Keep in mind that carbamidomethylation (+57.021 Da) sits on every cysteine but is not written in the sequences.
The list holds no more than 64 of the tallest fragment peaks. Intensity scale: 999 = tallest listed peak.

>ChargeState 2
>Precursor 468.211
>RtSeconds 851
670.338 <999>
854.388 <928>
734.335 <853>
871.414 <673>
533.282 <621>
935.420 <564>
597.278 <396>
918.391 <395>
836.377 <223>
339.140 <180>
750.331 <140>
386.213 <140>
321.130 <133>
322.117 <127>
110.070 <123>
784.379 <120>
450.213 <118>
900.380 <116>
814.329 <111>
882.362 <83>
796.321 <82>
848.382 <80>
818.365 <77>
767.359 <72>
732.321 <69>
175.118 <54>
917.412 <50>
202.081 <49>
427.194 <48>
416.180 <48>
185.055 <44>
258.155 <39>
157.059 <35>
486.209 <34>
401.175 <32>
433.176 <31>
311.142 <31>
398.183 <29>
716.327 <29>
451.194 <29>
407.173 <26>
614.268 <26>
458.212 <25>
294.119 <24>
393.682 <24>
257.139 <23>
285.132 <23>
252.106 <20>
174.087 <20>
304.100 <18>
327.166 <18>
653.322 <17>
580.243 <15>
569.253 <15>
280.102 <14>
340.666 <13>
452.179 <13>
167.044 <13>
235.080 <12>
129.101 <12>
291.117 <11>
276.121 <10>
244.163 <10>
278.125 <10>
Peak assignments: 110.070 (imm H), 174.087 (a2), 175.118 (y1), 185.055 (b2-NH3), 202.081 (b2), 258.155 (y2-CH4SO), 311.142 (a3), 321.130 (b3-H2O), 322.117 (b3-NH3), 339.140 (b3), 386.213 (y3-CH4SO), 416.180 (y6-NH3++), 450.213 (y3), 458.212 (a4), 486.209 (b4), 533.282 (y4-CH4SO), 597.278 (y4), 614.268 (b5), 670.338 (y5-CH4SO), 734.335 (y5), 784.379 (y6-CH4SO), 848.382 (y6)
Matches:
- SNHFQM[+15.9949]R (99%)
Share of listed intensity explained: 51%
Backbone bonds with an ion: 6 of 6
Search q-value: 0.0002
Protein: Histone deacetylase complex subunit SAP18 (Bin1, Q9VEX9)
Location: 95-101
Stretches of unproven order: none

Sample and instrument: Organism of origin: Drosophila melanogaster. S2 nuclear extract immunoprecipitated with antibody-coupled protein A Sepharose, SDS elution, TCA precipitation, SDC reduction/alkylation, trypsin digestion, SDB-RPS StageTip cleanup; nanoLC C18 reverse phase, Orbitrap Fusion Lumos, DDA with HCD. The sample: strain: S2 cells; material: nuclear extract; extract: immunoprecipitation eluate. For digestion, trypsin was used. Tandem mass spectra were obtained on Orbitrap Fusion Lumos.